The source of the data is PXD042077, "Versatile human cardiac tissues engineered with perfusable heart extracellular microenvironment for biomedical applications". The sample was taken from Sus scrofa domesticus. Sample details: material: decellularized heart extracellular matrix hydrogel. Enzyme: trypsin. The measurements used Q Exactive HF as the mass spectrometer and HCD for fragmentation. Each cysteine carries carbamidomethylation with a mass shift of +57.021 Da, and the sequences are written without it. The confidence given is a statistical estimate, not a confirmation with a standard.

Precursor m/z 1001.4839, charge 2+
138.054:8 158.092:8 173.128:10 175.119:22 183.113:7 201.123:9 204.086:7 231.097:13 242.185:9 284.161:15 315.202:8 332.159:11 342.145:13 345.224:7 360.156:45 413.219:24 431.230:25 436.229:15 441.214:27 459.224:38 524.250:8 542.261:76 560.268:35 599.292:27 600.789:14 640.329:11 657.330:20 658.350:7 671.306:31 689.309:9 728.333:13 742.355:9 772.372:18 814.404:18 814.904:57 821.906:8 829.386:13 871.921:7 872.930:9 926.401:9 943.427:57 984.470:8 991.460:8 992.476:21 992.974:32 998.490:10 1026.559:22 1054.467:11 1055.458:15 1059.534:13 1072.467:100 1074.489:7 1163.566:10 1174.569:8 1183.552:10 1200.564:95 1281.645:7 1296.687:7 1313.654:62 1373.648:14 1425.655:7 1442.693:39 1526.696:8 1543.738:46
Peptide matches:
#1 (pyro)-QFTVTELKENTEYNFR, probability 99%
Calculated mass: 2000.9480 Da
Cleavages seen: 12 of 15
Matched peaks: y1-NH3 (158.092), internal TV-CO (173.128), y1 (175.119), internal TV-H2O (183.113), internal TV (201.123), internal TE (231.097), internal LK (242.185), a3 (332.159), b3-H2O (342.145), b3 (360.156), a4 (431.230), y3 (436.229), b4-H2O (441.214), b4 (459.224), b5-H2O (542.261), b5 (560.268), y4 (599.292), y9^2 (600.789), y10^2 (657.330), b6-H2O (671.306), b6 (689.309), y5 (728.333), y12^2 (772.372), y13^2 (821.906), y6 (829.386), y7-NH3 (926.401), y7 (943.427), precursor-H2O^2 (992.476), precursor-NH3^2 (992.974), y8-H2O (1054.467), b9 (1059.534), y8 (1072.467), y9-NH3 (1183.552), y9 (1200.564), y10 (1313.654), y11-NH3 (1425.655), y11 (1442.693), y12-NH3 (1526.696), y12 (1543.738)